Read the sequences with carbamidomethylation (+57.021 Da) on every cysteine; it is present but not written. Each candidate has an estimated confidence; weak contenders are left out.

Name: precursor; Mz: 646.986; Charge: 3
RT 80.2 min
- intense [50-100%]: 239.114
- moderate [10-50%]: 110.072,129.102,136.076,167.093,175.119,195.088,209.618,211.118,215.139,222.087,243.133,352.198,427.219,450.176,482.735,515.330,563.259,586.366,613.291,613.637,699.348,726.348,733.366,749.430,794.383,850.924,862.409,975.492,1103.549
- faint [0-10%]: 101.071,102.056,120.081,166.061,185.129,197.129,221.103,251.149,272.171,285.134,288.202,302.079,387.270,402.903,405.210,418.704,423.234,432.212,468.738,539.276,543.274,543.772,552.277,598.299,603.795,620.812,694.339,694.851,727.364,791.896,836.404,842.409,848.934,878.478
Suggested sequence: THLAEFHQIEGLICDR (confidence 0.99)
Matched intensity: 63%; Bonds covered: 12 of 15; Protein: Phenylalanine--tRNA ligase alpha subunit, cytoplasmic (At4g39280, Q9T034); Organism: Arabidopsis thaliana; Neutral mass: 1937.936 Da; Order not shown by the fragments: T1-H2, G11-L12, C14-D15
Fragment assignments:
ion	m/z
imm. Q	101.071
imm. E	102.056
imm. H	110.072
imm. F	120.081
y1	175.119
internal LA	185.129
a2	211.118
b2-H2O	221.103
b2	239.114
internal HL	251.149
internal FH	285.134
b3	352.198
b7^2	418.704
b4	423.234
y3	450.176
b8^2	482.735
b9^2	539.276
y9-H2O^2	543.274
y9-H2O^2 isotope	543.772
b5	552.277
y4	563.259
b10^2	603.795
y10^2	620.812
y11^2	694.339
b6	699.348
y6	733.366
y13^2	794.383
b7	836.404
y14-NH3^2	842.409
y14^2	850.924
y7	862.409
y8	975.492
y9	1103.549
Likely interfering peptide: ELIFKEDGQEYAQVLR, 3+, precursor 646.67. Ions: b2 243.133, y2 288.202, y3 387.270, y4 515.330, y5 586.366, y6 749.430, y7 878.478

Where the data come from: Sample species: Arabidopsis thaliana. Sample details: strain: Columbia-0; genotype: wild type. Proteins were cut into peptides with trypsin. Mass spectrometer: Q Exactive HF. Fragmentation method: HCD.